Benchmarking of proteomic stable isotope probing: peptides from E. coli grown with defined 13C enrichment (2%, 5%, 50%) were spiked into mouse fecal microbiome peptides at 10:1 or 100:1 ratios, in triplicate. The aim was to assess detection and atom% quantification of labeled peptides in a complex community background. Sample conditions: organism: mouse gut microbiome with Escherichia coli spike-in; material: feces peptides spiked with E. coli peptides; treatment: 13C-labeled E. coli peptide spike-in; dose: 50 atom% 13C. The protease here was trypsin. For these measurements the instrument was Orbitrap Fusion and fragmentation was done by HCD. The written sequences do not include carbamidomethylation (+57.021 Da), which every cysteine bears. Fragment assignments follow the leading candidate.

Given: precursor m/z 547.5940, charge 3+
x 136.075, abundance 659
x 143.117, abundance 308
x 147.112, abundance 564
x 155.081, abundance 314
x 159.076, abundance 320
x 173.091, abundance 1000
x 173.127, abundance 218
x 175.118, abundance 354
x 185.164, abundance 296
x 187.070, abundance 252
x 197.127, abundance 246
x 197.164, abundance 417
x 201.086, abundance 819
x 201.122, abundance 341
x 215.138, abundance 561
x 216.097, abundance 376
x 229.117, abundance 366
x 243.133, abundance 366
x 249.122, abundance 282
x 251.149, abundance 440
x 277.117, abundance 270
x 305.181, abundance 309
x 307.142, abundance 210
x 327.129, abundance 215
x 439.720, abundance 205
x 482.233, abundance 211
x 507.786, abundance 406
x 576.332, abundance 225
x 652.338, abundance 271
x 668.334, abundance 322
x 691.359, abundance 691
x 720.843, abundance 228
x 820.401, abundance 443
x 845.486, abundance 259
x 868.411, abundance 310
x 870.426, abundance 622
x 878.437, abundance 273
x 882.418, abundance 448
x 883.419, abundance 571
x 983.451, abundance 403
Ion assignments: {"a2": 173.091, "b2": 201.086, "y1": 147.112, "y7": 882.418, "y12(2+)": 720.843}
Match: AELENTTSEFDKEK - 0.90
Theoretical neutral mass: 1639.7577 Da
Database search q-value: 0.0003